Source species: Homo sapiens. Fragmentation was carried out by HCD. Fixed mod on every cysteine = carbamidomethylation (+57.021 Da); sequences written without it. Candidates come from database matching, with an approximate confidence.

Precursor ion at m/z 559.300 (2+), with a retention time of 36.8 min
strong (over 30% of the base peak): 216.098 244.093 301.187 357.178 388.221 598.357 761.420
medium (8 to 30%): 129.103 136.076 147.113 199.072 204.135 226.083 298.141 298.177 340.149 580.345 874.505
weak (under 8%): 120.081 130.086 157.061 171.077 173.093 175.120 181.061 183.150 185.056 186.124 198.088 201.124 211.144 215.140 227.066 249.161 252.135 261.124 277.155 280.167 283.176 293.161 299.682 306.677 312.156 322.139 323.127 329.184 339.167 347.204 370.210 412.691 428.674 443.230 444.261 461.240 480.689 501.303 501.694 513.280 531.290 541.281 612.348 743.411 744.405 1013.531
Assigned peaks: y1 +K at 147.113, y2 +G at 204.135, y3 +P at 301.187, y4 +S at 388.221, y5 +L at 501.303, y6 +P at 598.357, y6²⁺ at 299.682, y7 +Y at 761.420, y8 +L at 874.505, b2 +NE at 244.093, b3 +L at 357.178, y1-H2O at 129.103, y1-NH3 at 130.086, y2-H2O at 186.124, y3-H2O at 283.176, y4-H2O at 370.210, y6-H2O at 580.345, y7-H2O at 743.411, b2-H2O at 226.083, b2-NH3 at 227.066, b3-H2O at 339.167, b3-NH3 at 340.149, a2 at 216.098, a3 at 329.184, int(PL-CO) at 183.150, int(LS) at 201.124, int(PL) at 211.144, int(LY-CO) at 249.161, int(YP) at 261.124, int(LY) at 277.155, int(PLS-H2O) at 280.167, int(PLS) at 298.177, int(YPLS) at 461.240, imm(Y) at 136.076
Call: NELYPLSPGK
Probability: 99%
Mods: none
Formula: C51H80N12O16
Theoretical neutral mass: 1116.5815 Da
Share of listed intensity explained: 84%
Bond coverage: 8 of 9
From protein: Oxysterol-binding protein-related protein 5 (OSBPL5, Q9H0X9)
Residues: 38-47
Neutral mass: 1116.585 Da